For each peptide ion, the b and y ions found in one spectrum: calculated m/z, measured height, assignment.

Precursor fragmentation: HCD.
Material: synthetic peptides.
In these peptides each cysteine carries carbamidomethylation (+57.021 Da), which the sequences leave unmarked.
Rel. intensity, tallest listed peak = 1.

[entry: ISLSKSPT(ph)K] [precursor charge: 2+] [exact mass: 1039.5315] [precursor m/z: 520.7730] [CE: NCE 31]
[147.113]=0.300 [y1]
[201.123]=1.000 [b2]
[425.180]=0.050 [y3]
[464.231]=0.080 [y8++]
[616.366]=0.130 [b6]
[713.419]=0.090 [b7]
[727.339]=0.180 [y6]
[840.423]=0.180 [y7]
[927.455]=0.180 [y8]
$$$$

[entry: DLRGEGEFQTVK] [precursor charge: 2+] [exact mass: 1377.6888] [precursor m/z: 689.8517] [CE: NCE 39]
[147.113]=0.630 [y1]
[229.118]=0.150 [b2]
[246.181]=0.250 [y2]
[347.229]=0.150 [y3]
[379.177]=0.080 [b7++]
[385.219]=0.120 [b3]
[452.712]=0.060 [b8++]
[475.287]=0.020 [y4]
[516.741]=0.020 [b9++]
[567.265]=0.030 [b10++]
[571.283]=0.120 [b5]
[622.356]=0.030 [y5]
[628.305]=0.100 [b6]
[632.338]=0.090 [y11++]
[757.348]=1.000 [b7]
[808.420]=0.020 [y7]
[904.416]=0.390 [b8]
[994.484]=0.030 [y9]
[1032.474]=0.200 [b9]
[1133.522]=0.120 [b10]
[1232.591]=0.020 [b11]
$$$$

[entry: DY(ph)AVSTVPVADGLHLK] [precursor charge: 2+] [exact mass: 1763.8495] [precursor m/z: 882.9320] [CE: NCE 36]
[147.113]=0.020 [y1]
[260.197]=0.030 [y2]
[359.064]=0.740 [b2]
[397.256]=0.220 [y3]
[430.101]=1.000 [b3]
[475.277]=0.010 [y9++]
[510.340]=0.020 [y4]
[529.169]=0.240 [b4]
[567.361]=0.240 [y5]
[616.201]=0.020 [b5]
[682.388]=0.080 [y6]
[753.425]=0.110 [y7]
[852.494]=0.030 [y8]
[949.547]=0.750 [y9]
[1048.615]=0.090 [y10]
[1149.663]=0.080 [y11]
[1236.695]=0.190 [y12]
[1335.763]=0.020 [y13]
$$$$